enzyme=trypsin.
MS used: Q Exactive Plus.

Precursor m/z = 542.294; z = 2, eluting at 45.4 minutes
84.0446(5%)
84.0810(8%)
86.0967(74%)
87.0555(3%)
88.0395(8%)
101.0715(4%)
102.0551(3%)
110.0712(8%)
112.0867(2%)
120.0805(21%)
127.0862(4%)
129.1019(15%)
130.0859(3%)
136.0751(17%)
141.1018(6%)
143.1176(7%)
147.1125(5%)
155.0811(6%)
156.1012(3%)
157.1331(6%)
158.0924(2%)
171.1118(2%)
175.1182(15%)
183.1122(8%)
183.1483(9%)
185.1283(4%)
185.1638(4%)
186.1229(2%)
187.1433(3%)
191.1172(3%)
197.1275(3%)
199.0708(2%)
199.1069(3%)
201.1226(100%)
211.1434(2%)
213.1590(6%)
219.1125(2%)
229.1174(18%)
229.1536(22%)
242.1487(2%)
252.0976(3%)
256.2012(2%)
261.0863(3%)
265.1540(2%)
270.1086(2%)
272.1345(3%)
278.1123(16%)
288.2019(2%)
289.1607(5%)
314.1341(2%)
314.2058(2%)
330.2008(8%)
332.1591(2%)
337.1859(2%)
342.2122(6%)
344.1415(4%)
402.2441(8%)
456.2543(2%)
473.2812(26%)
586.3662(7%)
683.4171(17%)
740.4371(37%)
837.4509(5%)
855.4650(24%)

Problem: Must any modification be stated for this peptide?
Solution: None to report.

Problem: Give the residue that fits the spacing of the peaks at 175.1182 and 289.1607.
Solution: Observed 114.0425, residue mass 114.0429, matched to asparagine (N).

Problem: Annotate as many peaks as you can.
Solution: 175.1182 y_1+ +R, 289.1607 y_2+ +N, 402.2441 y_3+ +L, 473.2812 y_4+ +A, 586.3662 y_5+ +I, 683.4171 y_6+ +P, 342.2122 y_6++, 740.4371 y_7+ +G, 855.4650 y_8+ +D, 229.1174 b_2+ +DL, 344.1415 b_3+ +D, 158.0924 y_1-NH3+, 272.1345 y_2-NH3+, 456.2543 y_4-NH3+, 837.4509 y_8-H2O+, 88.0395 a_1+, 201.1226 a_2+, 127.0862 int. GP-CO, 155.0811 int. GP, 157.1331 int. IA-CO, 183.1483 int. PI-CO, 185.1283 int. IA, 211.1434 int. PI, 270.1086 int. DGP, 86.0967 immonium L/I, 87.0555 immonium N, 112.0867 immonium R-NH3

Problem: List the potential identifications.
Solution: DLDGPIALNR (99%)

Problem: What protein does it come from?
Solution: Uncharacterized protein (PTTT1_LOCUS33037, A0A8J9SCT9), residues 148 to 157.